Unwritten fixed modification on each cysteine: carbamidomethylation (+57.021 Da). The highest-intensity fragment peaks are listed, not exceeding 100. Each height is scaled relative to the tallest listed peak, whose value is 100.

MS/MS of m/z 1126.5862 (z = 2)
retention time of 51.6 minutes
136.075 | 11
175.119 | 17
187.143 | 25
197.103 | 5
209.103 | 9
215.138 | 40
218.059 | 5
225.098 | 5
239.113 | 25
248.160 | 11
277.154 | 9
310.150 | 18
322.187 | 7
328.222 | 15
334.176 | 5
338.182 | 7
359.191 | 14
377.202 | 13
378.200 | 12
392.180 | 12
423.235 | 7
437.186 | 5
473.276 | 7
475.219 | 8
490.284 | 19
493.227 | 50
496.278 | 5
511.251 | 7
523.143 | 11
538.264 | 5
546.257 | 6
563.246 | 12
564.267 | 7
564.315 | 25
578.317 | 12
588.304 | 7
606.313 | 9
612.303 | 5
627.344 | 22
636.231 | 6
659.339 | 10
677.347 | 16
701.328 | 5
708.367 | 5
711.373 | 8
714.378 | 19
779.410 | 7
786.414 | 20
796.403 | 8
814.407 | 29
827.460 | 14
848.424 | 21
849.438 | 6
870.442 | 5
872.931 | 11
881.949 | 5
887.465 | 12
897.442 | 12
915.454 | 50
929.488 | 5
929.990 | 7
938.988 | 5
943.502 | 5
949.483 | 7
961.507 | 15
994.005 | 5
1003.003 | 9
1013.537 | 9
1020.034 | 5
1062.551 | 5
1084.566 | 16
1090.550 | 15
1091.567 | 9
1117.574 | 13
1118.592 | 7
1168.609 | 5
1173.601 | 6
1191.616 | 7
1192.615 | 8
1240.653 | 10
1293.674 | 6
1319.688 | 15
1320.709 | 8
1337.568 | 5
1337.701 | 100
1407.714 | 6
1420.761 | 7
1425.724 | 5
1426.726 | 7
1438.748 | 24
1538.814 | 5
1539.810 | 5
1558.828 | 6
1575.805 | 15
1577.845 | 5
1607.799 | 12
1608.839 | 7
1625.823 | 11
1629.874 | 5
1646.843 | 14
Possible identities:
1. TLYDIAHTPGVAADLSHIETK (high)
Elemental formula: C100H158N26O33; Calculated mass: 2251.1485 Da; Explained intensity: 70%; Backbone bonds with an ion: 15 of 20; Observed mass: 2251.158 Da; Order taken from the database: T1-L2, G10-V11, A12-D14, T20-K21
Peak annotations:
* 248.160 = y2
* 377.202 = y3
* 490.284 = y4
* 627.344 = y5
* 714.378 = y6
* 827.460 = y7
* 1084.566 = y10
* 1240.653 = y12
* 1337.701 = y13
* 1438.748 = y14
* 1575.805 = y15
* 1646.843 = y16
* 215.138 = b2
* 378.200 = b3
* 493.227 = b4
* 606.313 = b5
* 677.347 = b6
* 814.407 = b7
* 915.454 = b8
* 1168.609 = b11
* 1625.823 = b16
* 881.949 = b17++
* 1003.003 = b19++
* 359.191 = y3-H2O
* 1319.688 = y13-H2O
* 711.373 = y14-NH3++
* 779.410 = y15-H2O++
* 475.219 = b4-H2O
* 588.304 = b5-H2O
* 659.339 = b6-H2O
* 796.403 = b7-H2O
* 897.442 = b8-H2O
* 1607.799 = b16-H2O
* 872.931 = b17-H2O++
* 929.488 = b18-H2O++
* 994.005 = b19-H2O++
* 187.143 = a2
* 578.317 = a5
* 786.414 = a7
* 887.465 = a8
* 1117.574 = p-H2O++
* 197.103 = internal SH-CO
* 209.103 = internal AH
* 225.098 = internal SH
* 239.113 = internal HT
* 277.154 = internal LY
* 310.150 = internal AHT
* 322.187 = internal IAH
* 338.182 = internal LSH
* 392.180 = internal LYD
* 423.235 = internal IAHT
* 511.251 = internal PGVAAD
* 136.075 = imm. Y
* 929.990 = b18-H2O++ 13C

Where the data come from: Organism: Homo sapiens. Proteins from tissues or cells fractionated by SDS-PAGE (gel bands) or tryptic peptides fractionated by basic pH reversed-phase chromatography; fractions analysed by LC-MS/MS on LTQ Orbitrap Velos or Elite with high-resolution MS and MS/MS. Experimental condition: clinical group: histologically normal; time: adult; material: monocytes; extract: basic reversed-phase peptide fractionation; method: basic reversed-phase fractionation, LTQ Orbitrap Elite; fraction: 13. Method used for fragmentation: HCD.